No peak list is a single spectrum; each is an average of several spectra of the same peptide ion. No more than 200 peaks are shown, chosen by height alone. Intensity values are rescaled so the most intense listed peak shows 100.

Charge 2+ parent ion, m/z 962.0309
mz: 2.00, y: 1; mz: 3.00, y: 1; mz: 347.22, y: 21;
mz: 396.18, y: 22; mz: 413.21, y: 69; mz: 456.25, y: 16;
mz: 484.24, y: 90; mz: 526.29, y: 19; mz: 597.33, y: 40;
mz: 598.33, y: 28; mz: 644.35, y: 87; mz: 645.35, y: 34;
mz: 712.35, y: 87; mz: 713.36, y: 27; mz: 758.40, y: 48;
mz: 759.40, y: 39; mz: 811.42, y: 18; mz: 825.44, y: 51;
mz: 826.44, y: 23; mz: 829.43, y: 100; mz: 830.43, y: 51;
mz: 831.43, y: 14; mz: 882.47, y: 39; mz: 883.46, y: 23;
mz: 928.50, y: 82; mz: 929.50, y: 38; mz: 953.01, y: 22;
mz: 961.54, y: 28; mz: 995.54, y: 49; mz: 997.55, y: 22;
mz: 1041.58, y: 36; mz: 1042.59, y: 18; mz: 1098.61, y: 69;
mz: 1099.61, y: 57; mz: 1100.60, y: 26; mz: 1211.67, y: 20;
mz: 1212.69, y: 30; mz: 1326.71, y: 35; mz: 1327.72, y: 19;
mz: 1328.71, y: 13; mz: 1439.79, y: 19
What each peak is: 347.22 -> y3 | 644.35 -> y6 | 758.40 -> y7 | 829.43 -> y8 | 928.50 -> y9 | 1041.58 -> y10 | 1098.61 -> y11 | 1211.67 -> y12 | 1326.71 -> y13 | 1439.79 -> y14 | 413.21 -> b5 | 484.24 -> b6 | 597.33 -> b7 | 712.35 -> b8 | 825.44 -> b9 | 882.47 -> b10 | 995.54 -> b11 | 811.42 -> y8-H2O | 396.18 -> b5-NH3 | 456.25 -> a6 | 953.01 -> precursor-H2O^2 | 598.33 -> b7 M+1 | 645.35 -> y6 M+1 | 713.36 -> b8 M+1 | 759.40 -> y7 M+1 | 826.44 -> b9 M+1 | 830.43 -> y8 M+1 | 831.43 -> y8 M+2 | 883.46 -> b10 M+1 | 929.50 -> y9 M+1 | 1042.59 -> y10 M+1 | 1099.61 -> y11 M+1 | 1100.60 -> y11 M+2 | 1327.72 -> y13 M+1 | 1328.71 -> y13 M+2
Call: AAQAAALDLGLVANPAESIK
Match confidence: secure
Mods: none; Elemental formula: C84H143N23O28

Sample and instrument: Biological source: Zea mays. The fragments were produced by CID.